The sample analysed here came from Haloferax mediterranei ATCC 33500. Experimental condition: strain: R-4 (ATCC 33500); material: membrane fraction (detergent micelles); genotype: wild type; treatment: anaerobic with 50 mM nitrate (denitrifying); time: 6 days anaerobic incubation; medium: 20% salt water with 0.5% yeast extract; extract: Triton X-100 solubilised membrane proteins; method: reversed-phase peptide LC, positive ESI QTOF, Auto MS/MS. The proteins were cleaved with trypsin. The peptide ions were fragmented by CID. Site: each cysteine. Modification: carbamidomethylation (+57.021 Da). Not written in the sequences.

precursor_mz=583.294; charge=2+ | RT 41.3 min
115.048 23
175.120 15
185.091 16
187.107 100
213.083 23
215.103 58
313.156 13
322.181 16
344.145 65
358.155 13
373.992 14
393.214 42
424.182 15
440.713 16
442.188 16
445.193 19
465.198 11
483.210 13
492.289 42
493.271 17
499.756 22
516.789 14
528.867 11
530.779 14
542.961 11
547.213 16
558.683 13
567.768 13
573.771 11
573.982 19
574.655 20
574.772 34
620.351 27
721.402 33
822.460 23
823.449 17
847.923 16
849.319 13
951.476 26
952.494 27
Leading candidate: DVETTQVAFR, confident
PTMs: none; Molecular formula: C50H80N14O18; Calculated mass: 1164.5775 Da; Bond coverage: 7 of 9; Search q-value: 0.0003; Species: Haloferax mediterranei; Order not fixed by the main ion series: D1-V2, V7-A8
Fragment ions: 175.120 is y1, 187.107 is a2, 215.103 is b2, 322.181 is y2, 344.145 is b3, 445.193 is b4, 492.289 is y4, 574.772 is p-NH3++, 620.351 is y5, 721.402 is y6, 822.460 is y7, 951.476 is y8